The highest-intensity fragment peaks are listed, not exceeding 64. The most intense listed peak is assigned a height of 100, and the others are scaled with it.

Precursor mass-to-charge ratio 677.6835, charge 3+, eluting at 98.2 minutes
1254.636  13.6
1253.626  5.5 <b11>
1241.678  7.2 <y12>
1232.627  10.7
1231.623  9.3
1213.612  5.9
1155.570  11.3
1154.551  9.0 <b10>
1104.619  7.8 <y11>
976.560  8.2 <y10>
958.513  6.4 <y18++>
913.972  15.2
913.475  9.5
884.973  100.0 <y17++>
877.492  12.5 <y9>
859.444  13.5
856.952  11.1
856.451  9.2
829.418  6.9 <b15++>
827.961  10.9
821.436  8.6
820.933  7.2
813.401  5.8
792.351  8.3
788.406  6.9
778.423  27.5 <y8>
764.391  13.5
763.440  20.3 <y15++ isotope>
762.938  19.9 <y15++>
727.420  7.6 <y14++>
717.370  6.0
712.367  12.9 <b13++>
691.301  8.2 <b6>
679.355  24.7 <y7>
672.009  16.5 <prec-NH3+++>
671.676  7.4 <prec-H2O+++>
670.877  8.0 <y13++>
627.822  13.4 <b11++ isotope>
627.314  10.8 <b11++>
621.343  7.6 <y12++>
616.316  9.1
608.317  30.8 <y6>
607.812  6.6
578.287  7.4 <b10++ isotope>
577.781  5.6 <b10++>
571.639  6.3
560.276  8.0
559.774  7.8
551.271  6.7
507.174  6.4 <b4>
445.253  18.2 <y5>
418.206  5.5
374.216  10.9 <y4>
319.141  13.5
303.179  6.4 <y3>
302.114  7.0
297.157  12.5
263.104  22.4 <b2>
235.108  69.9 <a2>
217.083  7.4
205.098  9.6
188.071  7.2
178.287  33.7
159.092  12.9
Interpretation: DFN(+0.98)EALVHQVVVAYAAGAR
Certainty: probable, 90%
Mods: deamidation on N3
Formula: C91H139N25O28
Theoretical neutral mass: 2030.0221 Da
Error: +3.2 ppm
Share of listed intensity explained: 61%
Backbone bonds with an ion: 15 of 18
Organism: Escherichia coli
Stretches of unproven order: N3-E4, G17-R19

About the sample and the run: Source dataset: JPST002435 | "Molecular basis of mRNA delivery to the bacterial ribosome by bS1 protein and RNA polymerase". Taxonomy: Escherichia coli. Recorded for this sample: fraction: peptide SEC fraction 10. Enzyme used for proteolysis: trypsin. Instrument = Orbitrap Fusion Lumos; fragmentation = HCD.